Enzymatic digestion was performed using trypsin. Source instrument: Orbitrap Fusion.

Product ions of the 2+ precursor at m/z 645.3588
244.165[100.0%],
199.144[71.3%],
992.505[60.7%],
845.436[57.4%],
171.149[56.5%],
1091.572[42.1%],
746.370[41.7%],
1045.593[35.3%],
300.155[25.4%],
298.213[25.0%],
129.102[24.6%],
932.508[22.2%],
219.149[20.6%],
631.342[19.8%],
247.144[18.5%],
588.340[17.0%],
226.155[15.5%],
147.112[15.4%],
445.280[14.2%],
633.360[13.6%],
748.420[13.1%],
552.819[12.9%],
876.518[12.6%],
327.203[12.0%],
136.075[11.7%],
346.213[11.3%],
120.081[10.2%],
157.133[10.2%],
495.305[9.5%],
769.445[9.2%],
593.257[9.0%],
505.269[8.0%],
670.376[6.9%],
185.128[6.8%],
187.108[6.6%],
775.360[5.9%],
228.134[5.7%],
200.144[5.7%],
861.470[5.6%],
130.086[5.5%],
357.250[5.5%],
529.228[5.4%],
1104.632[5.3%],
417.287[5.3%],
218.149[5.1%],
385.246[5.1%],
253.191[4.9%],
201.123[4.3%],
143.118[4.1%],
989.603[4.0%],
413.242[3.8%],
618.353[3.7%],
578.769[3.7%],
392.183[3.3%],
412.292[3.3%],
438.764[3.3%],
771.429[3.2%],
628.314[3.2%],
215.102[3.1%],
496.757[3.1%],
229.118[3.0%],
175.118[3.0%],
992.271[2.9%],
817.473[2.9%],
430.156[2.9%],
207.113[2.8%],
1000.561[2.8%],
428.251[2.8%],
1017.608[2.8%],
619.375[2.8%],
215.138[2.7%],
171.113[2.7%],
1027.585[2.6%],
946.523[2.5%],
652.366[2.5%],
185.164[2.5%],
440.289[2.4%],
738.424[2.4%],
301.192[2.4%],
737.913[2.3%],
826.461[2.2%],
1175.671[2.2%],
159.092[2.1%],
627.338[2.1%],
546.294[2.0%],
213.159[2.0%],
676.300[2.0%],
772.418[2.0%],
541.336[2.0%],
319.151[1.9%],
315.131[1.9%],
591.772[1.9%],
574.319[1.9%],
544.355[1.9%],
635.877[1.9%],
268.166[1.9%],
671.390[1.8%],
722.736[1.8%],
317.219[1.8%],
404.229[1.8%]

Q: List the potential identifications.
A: VVVFVDGEQVAK
Est. probability: 0.99
Could also be: -

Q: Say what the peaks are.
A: 147.112 y_1+ +K, 218.149 y_2+ +A, 317.219 y_3+ +V, 574.319 y_5+ +EQ, 631.342 y_6+ +G, 746.370 y_7+ +D, 992.505 y_9+ +FV, 496.757 y_9++, 1091.572 y_10+ +V, 546.294 y_10++, 199.144 b_2+ +VV, 298.213 b_3+ +V, 445.280 b_4+ +F, 544.355 b_5+ +V, 845.436 b_8+ +DGE, 129.102 y_1-H2O+, 130.086 y_1-NH3+, 201.123 y_2-NH3+, 428.251 y_4-NH3+, 171.149 a_2+, 417.287 a_4+, 143.118 internal VA-CO, 171.113 internal VA, 187.108 internal VD-CO, 215.102 internal VD, 219.149 internal VF-CO, 228.134 internal QV, 247.144 internal VF, 315.131 internal GEQ, 346.213 internal VVF, 430.156 internal DGEQ, 120.081 Imm-F

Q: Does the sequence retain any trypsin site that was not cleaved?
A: Missed cleavages: none.

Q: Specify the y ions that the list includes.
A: y1, y2, y3, y5, y6, y7, y9 and y10.

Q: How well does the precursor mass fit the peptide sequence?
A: Taking 645.3586 as the calculated m/z, the error equals +0.3 ppm.

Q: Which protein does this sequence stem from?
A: DUF6672 family protein (WMQ36_17760, A0ABV1D8V4, Enterocloster hominis), residues 53 to 64.